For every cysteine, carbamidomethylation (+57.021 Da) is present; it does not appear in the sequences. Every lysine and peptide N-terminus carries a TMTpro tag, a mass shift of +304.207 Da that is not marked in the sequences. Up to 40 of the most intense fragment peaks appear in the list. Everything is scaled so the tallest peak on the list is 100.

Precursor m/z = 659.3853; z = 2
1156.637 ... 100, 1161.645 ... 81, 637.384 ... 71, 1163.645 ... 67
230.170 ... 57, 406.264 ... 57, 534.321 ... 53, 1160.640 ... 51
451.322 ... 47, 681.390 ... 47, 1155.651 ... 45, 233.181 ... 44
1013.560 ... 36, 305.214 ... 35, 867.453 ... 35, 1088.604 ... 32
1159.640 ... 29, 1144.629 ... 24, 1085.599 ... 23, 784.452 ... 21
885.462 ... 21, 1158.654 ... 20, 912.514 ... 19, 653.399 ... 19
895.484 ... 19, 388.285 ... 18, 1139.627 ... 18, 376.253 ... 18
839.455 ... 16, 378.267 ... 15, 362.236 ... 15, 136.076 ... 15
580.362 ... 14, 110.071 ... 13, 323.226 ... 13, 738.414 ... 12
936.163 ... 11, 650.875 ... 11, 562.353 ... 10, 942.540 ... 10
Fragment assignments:
m/z 451.322: y1 +K
m/z 580.362: y2 +E
m/z 637.384: y3 +G
m/z 376.253: b1 +A
m/z 681.390: b4 +AAY
m/z 738.414: b5 +G
m/z 867.453: b6 +E
m/z 562.353: y2-H2O
m/z 653.399: a4
m/z 839.455: a6
m/z 650.875: parent-NH3++
m/z 136.076: imm(Y)
m/z 305.214: tag ion
First choice: AAAYGEK (90%)
PTMs: only the fixed ones; Chemical formula: C47[13C]14H98N10[15N]4O17; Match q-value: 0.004; Precursor neutral mass: 1316.756 Da; Residues the ladder does not order: A2-Y4

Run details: The sample was sourced from Homo sapiens. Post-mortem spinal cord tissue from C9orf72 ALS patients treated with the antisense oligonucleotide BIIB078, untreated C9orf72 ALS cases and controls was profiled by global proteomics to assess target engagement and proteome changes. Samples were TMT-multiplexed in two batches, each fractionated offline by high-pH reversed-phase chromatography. Cleaved with trypsin. Instrument = Orbitrap Astral; fragmentation = HCD.